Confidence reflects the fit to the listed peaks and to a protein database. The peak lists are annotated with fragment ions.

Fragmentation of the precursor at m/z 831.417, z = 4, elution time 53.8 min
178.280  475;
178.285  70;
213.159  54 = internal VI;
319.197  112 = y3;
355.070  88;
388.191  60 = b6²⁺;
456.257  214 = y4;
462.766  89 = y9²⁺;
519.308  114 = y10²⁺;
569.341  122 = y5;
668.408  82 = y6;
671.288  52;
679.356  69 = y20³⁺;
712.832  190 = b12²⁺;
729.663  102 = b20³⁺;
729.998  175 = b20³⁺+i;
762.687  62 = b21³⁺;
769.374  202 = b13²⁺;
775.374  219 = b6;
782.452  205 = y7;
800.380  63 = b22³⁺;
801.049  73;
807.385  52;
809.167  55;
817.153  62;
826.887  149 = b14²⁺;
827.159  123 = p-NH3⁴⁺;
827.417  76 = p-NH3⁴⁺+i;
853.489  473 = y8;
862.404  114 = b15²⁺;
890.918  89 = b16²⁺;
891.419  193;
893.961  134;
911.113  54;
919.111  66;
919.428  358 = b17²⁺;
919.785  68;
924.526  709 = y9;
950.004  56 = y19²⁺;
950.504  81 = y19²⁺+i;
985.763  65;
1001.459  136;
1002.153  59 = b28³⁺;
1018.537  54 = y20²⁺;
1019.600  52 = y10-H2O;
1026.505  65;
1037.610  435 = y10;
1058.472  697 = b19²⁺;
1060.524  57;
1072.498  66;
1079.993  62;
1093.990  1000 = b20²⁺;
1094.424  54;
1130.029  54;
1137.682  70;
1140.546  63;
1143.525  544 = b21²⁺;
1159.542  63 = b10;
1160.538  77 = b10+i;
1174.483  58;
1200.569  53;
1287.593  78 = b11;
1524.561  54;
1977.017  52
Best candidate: RFNVEEPASEQHIDAGGYDAVIAANVLHATK
Certainty: 99%
Formula: C145H224N42O48
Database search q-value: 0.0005
Protein match: Polyketide synthase PksR (pksR, O31784)
Organism: Bacillus subtilis
Measured neutral mass: 3321.639 Da
Order taken from the database: R1-E6, P7-E10, Y18-D19, A29-K31

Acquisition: This one is from Bacillus subtilis subsp. subtilis str. 168. Experimental condition: strain: 168; material: cells, soluble proteome; treatment: in-cell crosslinking with DSSO; extract: crosslinked peptides enriched by cation exchange and size exclusion chromatography. The protease here was trypsin. Mass spectrometer used: Orbitrap Fusion Lumos.